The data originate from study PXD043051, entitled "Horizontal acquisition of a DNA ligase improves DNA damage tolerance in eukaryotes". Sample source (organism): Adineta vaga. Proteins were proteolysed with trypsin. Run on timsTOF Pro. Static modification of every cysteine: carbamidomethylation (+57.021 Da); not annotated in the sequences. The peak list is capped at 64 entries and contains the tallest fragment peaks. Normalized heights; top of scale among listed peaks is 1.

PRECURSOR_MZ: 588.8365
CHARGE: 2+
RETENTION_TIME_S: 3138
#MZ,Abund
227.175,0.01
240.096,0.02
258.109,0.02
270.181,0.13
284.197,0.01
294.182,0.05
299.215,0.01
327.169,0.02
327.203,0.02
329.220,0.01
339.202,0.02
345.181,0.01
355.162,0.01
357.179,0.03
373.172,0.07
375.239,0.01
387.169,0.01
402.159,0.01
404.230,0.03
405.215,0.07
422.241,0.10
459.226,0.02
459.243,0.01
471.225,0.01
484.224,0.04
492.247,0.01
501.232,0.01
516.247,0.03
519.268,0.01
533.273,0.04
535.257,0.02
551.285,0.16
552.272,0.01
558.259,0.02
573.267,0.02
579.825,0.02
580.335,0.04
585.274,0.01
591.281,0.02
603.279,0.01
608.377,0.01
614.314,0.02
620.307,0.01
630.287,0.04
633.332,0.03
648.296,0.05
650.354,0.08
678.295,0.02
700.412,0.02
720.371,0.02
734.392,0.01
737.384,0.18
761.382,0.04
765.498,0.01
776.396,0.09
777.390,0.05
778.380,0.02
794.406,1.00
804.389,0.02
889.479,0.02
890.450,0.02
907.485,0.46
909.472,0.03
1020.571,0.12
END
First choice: GVLIGSVEQFK (almost certain)
PTMs: none | Precursor error: +2.9 ppm | Intensity explained: 79% | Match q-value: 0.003 | Measured neutral mass: 1175.658 Da
Fragment annotation: y7 (794.406); y8 (907.485); y6 (737.384); y4 (551.285); b3 (270.181); y9 (1020.571); y3 (422.241); y7-18 (776.396); y5 (650.354); y3-17 (405.215); internal GSVE (373.172); y7-17 (777.390); y2 (294.182); y4-18 (533.273); internal VEQ (357.179); y5-17 (633.332); y3-18 (404.230); p-18^2+ (579.825); y8-18 (889.479); internal EQ (258.109); internal EQ-18 (240.096); internal LI (227.175); internal LIG (284.197); b7-18 (608.377)